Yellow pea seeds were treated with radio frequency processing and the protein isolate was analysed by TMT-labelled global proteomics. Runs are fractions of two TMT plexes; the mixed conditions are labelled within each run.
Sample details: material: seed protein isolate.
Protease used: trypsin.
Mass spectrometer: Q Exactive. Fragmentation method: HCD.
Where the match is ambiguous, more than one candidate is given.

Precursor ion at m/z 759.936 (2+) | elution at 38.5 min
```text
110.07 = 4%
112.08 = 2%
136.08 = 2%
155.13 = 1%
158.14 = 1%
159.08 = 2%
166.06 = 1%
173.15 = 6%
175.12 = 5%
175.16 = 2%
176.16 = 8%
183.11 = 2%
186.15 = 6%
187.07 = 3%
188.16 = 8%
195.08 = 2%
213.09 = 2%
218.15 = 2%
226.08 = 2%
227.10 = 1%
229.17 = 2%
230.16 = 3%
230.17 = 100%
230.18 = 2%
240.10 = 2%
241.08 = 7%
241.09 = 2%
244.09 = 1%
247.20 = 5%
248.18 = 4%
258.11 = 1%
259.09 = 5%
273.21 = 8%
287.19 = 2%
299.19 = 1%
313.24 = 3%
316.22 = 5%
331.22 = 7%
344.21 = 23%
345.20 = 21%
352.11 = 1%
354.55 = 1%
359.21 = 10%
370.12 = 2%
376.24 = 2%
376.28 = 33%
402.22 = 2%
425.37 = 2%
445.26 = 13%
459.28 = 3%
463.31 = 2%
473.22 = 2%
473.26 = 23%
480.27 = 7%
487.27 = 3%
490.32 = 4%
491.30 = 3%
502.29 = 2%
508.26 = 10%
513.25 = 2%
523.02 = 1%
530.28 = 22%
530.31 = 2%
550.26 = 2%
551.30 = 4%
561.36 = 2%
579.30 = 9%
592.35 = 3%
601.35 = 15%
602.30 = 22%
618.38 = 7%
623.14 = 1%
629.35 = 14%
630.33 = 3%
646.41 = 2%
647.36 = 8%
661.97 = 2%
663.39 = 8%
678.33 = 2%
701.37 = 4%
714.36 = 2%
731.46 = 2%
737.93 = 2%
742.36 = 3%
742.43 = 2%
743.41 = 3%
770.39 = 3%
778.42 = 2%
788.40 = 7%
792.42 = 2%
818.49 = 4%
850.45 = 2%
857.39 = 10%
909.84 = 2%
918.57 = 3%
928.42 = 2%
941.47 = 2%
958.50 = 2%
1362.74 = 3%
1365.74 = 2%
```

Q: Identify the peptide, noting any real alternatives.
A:
  [TMT6plex]-EQDVSLGANK[TMT6plex] (90%)

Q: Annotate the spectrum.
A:
230.17	cleaved tag
376.28	y1
602.30	b3
601.35	y4-NH3
359.21	b1
331.22	a1
618.38	y4
788.40	b5
490.32	y2
818.49	y6
701.37	b4
487.27	b2
770.39	b5-H2O
731.46	y5
941.47	b7-NH3
958.50	b7
561.36	y3
Further peaks fit a co-eluting peptide: [TMT6plex]-DYAYDATDK[TMT6plex], 2+, precursor 760.39. Ions: y2 491.30, b2 508.26, b3 579.30, y3 592.35, y4 663.39, b4 742.36, y5 778.42, b5 857.39, b6 928.42